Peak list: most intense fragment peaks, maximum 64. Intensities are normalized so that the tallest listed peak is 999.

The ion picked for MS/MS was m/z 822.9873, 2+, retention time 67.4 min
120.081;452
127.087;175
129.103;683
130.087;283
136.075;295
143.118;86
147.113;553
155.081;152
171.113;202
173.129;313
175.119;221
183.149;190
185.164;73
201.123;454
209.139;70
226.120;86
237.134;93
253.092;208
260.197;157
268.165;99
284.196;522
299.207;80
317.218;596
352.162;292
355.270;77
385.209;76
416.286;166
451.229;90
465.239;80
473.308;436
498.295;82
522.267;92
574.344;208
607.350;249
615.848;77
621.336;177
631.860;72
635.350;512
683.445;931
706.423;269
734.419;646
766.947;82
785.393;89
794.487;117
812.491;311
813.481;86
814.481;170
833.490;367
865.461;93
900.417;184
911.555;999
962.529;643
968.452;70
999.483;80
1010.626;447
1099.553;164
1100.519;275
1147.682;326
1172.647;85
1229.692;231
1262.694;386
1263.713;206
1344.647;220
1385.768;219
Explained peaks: 147.113 y1, 260.197 y2, 317.218 y3, 416.286 y4, 473.308 y5, 683.445 y7, 812.491 y8, 911.555 y9, 1010.626 y10, 1147.682 y11, 574.344 y11++, 631.860 y12++, 171.113 b2, 284.196 b3, 498.295 b5, 635.350 b6, 734.419 b7, 833.490 b8, 962.529 b9, 1229.692 b12, 1385.768 b14, 129.103 y1-H2O, 130.087 y1-NH3, 299.207 y3-H2O, 143.118 a2, 706.423 a7, 814.481 parent-NH3++, 209.139 internal HV-CO, 237.134 internal HV, 253.092 internal DH, 268.165 internal PIG, 352.162 internal VDH, 385.209 internal GLVD, 451.229 internal VDHV
Proposed sequence: IGLVDHVVEPIGVGIK
Confidence in the match: near certain
PTMs: none
Formula: C76H129N19O21
Error: -0.6 ppm
Matched intensity: 68%
Measured neutral mass: 1643.960 Da

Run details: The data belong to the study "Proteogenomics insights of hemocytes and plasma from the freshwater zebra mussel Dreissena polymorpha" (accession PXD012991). Sample organism: Dreissena polymorpha. Proteins were subjected to digestion with trypsin. MS instrument: Q Exactive.